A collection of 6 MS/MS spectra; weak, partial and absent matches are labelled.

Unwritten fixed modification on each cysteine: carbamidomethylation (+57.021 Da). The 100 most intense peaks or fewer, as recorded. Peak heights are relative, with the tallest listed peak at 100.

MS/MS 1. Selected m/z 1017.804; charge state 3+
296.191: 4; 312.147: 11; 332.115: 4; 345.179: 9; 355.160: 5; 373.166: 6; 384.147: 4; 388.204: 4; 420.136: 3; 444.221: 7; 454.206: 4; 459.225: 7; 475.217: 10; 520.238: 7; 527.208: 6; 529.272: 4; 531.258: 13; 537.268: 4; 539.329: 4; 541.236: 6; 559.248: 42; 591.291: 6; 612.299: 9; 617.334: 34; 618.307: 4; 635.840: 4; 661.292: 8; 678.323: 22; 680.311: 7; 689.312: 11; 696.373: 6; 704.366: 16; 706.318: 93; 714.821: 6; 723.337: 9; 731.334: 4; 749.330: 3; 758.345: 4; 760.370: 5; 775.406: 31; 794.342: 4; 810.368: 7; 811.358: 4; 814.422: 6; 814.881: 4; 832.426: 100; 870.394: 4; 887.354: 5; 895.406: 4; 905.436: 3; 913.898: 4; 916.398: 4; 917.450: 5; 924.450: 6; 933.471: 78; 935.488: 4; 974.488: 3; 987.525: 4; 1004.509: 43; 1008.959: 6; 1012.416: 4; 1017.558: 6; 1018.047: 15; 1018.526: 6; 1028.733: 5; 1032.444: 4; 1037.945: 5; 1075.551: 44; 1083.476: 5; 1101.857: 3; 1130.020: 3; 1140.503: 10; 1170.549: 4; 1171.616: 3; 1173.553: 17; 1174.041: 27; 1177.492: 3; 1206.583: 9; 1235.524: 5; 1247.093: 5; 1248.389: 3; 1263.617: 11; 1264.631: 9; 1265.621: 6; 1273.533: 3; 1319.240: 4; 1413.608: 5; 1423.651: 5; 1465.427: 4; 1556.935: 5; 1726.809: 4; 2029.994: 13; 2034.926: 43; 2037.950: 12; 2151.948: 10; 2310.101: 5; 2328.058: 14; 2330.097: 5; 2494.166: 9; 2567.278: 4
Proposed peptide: DSGLWFPVDPGADASLCGMAATGASGTNAVR
Estimated confidence: probable
Modified residues: only the fixed ones
Theoretical neutral mass: 3050.3862 Da
Share of listed intensity explained: 62%
Backbone bonds with an ion: 14 of 30
Source protein: Probable D-lactate dehydrogenase, mitochondrial (Ldhd, Q7TNG8)
Position in protein: 149-179
Organism: Mus musculus
Order not shown by the fragments: D1-L4, P7-D9, P10-L16, G26-R31
Assignments: 832.43 y9+, 706.32 b6+, 933.47 y10+, 1075.55 y12+, 1004.51 y11+, 2034.93 y22+, 559.25 b5+, 617.33 y6+, 775.41 y8+, 678.32 a6+, 1173.55 y25++, 704.37 y7+, 2328.06 y25-H2O+, 531.26 a5+, 1263.62 y14+, 1264.63 y14+ isotope, 1206.58 y13+, 459.23 int(FPVD), 444.22 int(SGLW), 373.17 b4+, 1008.96 y22-H2O++, 814.42 y9-H2O+, 541.24 b5-H2O+, 1423.65 y15+, 355.16 b4-H2O+, 1247.09 y26++, 537.27 int(PVDPGA), 529.27 y12-H2O++, 388.20 y8++, 420.14 int(CGMA)

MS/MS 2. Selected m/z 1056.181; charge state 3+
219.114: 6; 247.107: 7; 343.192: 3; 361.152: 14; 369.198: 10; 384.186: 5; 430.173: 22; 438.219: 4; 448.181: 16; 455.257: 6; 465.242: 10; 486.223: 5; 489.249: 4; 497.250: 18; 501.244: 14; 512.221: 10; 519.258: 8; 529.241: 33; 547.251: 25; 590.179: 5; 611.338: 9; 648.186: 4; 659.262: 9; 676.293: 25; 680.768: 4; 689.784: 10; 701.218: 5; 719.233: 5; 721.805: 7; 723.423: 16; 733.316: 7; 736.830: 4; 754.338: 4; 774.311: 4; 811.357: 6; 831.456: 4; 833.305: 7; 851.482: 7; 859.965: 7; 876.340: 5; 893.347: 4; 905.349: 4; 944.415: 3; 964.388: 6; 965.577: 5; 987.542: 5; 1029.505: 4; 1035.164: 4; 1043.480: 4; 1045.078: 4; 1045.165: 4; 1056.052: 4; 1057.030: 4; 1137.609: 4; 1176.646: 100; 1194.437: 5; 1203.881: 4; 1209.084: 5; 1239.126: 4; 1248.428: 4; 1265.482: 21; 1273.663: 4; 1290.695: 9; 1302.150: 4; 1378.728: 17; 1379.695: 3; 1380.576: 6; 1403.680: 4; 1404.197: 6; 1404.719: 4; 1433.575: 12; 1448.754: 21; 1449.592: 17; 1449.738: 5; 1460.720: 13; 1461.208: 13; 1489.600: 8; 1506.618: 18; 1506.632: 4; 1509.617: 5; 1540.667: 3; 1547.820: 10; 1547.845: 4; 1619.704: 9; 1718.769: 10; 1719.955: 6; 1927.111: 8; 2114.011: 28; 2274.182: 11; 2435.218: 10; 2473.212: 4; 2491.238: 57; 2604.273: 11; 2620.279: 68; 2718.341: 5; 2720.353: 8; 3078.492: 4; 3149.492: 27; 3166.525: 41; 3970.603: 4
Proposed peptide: M[+15.9949]VNSVEGCADDALAGLVASNPDLQLLQGHR
Estimated confidence: confident
Modified residues: oxidation on M1
Theoretical neutral mass: 3165.5183 Da
Share of listed intensity explained: 64%
Backbone bonds with an ion: 20 of 29
Source protein: Triokinase/FMN cyclase (Tkfc, Q8VC30)
Position in protein: 6-35
Organism: Mus musculus
Order not shown by the fragments: M1-V2, L13-A14, A18-S19, P21-L23, G28-R30
Assignments: 1176.65 y10+, 2620.28 y25+, 2491.24 y24+, 3166.53 precursor+, 529.24 b5-H2O+, 547.25 b5+, 676.29 b6+, 430.17 b4-H2O+, 1265.48 b12+, 1448.75 y13+, 497.25 y4+, 1506.62 b15+, 1449.59 b14+, 448.18 b4+, 723.42 y6+, 361.15 b3+, 1460.72 y28++, 2274.18 y22+, 1547.82 y14+, 1718.77 b17+, 369.20 y3+, 659.26 b6-NH3+, 1619.70 b16+, 1290.70 y11+, 1489.60 b15-NH3+, 519.26 a5+, 851.48 y7+, 247.11 b2+, 733.32 b7+, 964.39 b9+, 219.11 a2+, 1209.08 y23-NH3++, 384.19 b4-CH4SO+, 1194.44 b11+, 893.35 b8+, 1248.43 b12-NH3+, 1273.66 y11-NH3+, 1302.15 y25-NH3++, 2473.21 y24-H2O+, 1403.68 y27++, 1137.61 y22++

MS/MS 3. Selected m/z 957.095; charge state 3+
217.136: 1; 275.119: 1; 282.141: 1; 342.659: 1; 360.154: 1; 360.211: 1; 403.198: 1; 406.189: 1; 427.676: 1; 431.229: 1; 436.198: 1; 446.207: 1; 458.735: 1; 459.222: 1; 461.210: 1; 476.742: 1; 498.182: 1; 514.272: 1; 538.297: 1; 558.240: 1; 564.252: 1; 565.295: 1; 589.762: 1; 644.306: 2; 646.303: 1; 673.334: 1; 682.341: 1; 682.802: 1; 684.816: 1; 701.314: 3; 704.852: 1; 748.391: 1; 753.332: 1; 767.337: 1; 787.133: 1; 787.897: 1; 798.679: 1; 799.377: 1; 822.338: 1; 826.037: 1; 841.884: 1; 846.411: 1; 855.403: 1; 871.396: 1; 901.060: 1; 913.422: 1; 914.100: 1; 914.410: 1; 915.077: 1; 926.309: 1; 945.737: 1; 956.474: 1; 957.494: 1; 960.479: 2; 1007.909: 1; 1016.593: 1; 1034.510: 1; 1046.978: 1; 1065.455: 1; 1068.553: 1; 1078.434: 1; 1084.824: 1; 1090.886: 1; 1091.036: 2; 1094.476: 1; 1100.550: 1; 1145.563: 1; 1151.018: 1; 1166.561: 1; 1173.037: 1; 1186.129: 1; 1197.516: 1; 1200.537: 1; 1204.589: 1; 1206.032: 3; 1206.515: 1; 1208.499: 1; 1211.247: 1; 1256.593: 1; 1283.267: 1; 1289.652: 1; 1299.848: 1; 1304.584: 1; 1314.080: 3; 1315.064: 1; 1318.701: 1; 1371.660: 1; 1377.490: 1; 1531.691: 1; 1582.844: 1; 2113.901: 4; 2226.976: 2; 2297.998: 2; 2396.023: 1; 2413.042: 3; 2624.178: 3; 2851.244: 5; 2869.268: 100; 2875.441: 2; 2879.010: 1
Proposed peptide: MIDVNALTDKECDWLNSYHQTCR
Estimated confidence: probable
Modified residues: only the fixed ones
Theoretical neutral mass: 2868.2629 Da
Share of listed intensity explained: 58%
Backbone bonds with an ion: 9 of 22
Source protein: Xaa-Pro aminopeptidase 1 (Xpnpep1, Q6P1B1)
Position in protein: 571-593
Organism: Mus musculus
Order not shown by the fragments: M1-D3, N5-A6, L7-D13, N16-Y18, T21-R23
Assignments: 2869.27 precursor+, 701.31 y5+, 1206.03 y19++, 644.31 b6+, 564.25 y4+, 459.22 b4+, 1065.46 y8+, 682.80 y10++, 217.14 a2+, 589.76 y9++, 1304.58 y21-NH3++, 753.33 b13++, 360.15 b3+, 1197.52 y19-NH3++, 431.23 a4+, 436.20 y3+

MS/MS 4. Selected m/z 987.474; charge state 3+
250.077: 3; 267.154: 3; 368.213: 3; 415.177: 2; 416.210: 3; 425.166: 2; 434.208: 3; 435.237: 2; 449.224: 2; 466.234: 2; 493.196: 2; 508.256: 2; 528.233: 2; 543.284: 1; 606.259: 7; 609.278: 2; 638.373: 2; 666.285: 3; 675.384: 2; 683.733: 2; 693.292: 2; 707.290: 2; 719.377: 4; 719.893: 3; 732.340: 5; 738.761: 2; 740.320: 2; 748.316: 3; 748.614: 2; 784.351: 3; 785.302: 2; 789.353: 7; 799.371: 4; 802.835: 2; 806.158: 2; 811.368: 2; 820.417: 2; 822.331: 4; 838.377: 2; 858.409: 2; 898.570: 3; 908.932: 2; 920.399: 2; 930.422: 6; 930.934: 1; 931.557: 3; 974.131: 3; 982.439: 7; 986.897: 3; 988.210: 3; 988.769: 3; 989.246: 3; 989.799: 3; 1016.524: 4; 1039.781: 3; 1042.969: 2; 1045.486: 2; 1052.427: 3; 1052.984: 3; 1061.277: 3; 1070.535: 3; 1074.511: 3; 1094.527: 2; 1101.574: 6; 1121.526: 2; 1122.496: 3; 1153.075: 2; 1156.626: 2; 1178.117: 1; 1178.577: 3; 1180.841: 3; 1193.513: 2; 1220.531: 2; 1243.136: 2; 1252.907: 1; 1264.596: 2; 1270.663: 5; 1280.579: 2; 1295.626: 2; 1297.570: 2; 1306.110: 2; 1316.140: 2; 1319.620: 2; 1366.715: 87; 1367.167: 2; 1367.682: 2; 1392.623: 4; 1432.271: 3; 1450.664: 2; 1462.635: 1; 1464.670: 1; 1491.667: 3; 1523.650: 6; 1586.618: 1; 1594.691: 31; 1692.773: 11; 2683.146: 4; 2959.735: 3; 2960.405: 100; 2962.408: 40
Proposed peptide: MPTFESEETKDVEAPPAPQNSQLTWK
Estimated confidence: probable
Modified residues: none
Theoretical neutral mass: 2959.3910 Da
Share of listed intensity explained: 51%
Backbone bonds with an ion: 10 of 25
Source protein: Striatin-3 (Strn3, Q9ERG2)
Position in protein: 148-173
Organism: Mus musculus
Order not shown by the fragments: M1-T3, F4-E5, E8-T9, K10-E13, P15-A17, P18-Q19, N20-S21, Q22-K26
Assignments: 2960.41 precursor+, 1366.72 y12+, 1594.69 b14+, 606.26 b5+, 930.42 b17++, 1101.57 y9+, 1523.65 b13+, 822.33 b7+, 719.38 y13++, 1052.43 b9+, 1042.97 b19++, 493.20 int(FESE), 1316.14 y23++, 675.38 y5+, 693.29 b6+, 1306.11 b24-NH3++

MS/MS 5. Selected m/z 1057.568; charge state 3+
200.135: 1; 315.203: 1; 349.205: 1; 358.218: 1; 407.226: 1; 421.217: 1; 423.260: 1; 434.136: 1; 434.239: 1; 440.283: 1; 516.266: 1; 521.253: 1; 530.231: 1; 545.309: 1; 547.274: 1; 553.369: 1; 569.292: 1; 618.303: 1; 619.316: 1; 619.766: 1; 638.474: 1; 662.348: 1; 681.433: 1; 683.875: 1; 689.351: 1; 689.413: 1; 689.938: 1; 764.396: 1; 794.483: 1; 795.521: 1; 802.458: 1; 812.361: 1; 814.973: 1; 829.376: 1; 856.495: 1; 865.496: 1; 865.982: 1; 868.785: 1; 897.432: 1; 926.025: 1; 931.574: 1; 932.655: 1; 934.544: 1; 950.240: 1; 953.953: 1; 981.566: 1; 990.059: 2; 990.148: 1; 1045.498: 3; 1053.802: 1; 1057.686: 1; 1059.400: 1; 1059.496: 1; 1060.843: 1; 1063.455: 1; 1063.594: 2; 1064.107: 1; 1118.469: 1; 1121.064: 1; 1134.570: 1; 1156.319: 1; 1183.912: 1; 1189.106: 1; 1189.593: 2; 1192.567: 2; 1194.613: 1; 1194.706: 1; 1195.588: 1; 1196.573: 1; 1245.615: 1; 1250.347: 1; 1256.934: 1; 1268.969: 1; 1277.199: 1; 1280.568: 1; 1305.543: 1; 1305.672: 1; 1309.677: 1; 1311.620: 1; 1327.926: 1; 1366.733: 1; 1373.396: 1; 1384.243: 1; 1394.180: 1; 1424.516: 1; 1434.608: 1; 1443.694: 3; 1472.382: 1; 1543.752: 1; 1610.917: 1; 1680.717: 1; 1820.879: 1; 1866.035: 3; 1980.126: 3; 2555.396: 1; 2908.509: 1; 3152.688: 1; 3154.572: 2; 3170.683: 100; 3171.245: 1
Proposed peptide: NIVLIQLHHPVIYSTHIFPACVPDGTTK
Estimated confidence: possible
Assignments: 3170.68 precursor+, 1866.04 b16+, 1045.50 y10+, 990.06 b17++, 1063.59 b18++, 1192.57 y11+, 440.28 b4+, 1543.75 y14+, 618.30 y6+, 689.41 b12++, 1189.11 y21++, 681.43 b6+, 200.14 a2+, 553.37 b5+, 1277.20 b22++, 897.43 y16++, 1610.92 b14-NH3+, 931.57 b8+, 1309.68 y23++, 423.26 b4-NH3+, 349.21 y3+, 521.25 y5+, 1245.62 y22++

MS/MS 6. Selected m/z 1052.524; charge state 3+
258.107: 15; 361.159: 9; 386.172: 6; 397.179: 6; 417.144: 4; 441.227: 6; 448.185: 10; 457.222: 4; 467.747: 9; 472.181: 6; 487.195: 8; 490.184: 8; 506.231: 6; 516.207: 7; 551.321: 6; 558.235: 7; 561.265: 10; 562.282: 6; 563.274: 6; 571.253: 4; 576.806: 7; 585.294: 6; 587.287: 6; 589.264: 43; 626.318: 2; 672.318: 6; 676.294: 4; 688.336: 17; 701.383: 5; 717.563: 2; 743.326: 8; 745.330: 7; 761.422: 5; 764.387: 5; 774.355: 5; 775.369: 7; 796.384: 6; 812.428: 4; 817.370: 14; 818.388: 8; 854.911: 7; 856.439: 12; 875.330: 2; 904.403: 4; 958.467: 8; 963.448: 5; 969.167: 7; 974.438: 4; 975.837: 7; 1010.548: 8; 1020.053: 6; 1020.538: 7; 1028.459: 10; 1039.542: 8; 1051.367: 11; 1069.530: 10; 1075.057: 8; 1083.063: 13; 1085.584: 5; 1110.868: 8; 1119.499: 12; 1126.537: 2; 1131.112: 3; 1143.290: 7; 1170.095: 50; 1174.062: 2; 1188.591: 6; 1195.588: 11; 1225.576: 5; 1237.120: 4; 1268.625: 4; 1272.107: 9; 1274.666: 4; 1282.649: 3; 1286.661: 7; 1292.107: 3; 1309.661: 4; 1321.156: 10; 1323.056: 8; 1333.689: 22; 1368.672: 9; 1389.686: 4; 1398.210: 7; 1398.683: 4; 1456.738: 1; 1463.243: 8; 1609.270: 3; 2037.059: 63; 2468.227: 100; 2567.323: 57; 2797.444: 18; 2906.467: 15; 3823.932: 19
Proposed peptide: TMQEVVESSQPALVEAFSALDKEDTGFVK
Estimated confidence: probable
Modified residues: none
Theoretical neutral mass: 3154.5380 Da
Share of listed intensity explained: 50%
Backbone bonds with an ion: 12 of 28
Source protein: EF-hand calcium-binding domain-containing protein 6 (Efcab6, Q6P1E8)
Position in protein: 1079-1107
Organism: Mus musculus
Order not shown by the fragments: T1-Q3, P11-E15, S18-D24, T25-K29
Assignments: 2468.23 y23+, 2037.06 y19+, 2567.32 y24+, 1170.10 y22++, 589.26 b5+, 1333.69 y25++, 688.34 b6+, 2906.47 y27-NH3+, 258.11 int(QE), 817.37 b7+, 1083.06 y20++, 1119.50 b10+, 361.16 b3+, 1398.21 y26++, 472.18 b4-H2O+, 551.32 y5+, 764.39 y14++, 1389.69 y26-NH3++, 904.40 b8+, 1309.66 y12+, 571.25 b5-H2O+, 1456.74 y13+

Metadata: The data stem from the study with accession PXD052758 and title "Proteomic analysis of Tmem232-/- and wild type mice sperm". Source species: Mus musculus. The proteins underwent trypsin digestion. For these measurements the instrument was timsTOF Pro. Where isotope peaks gave a fragment's charge, it was converted to its singly charged m/z.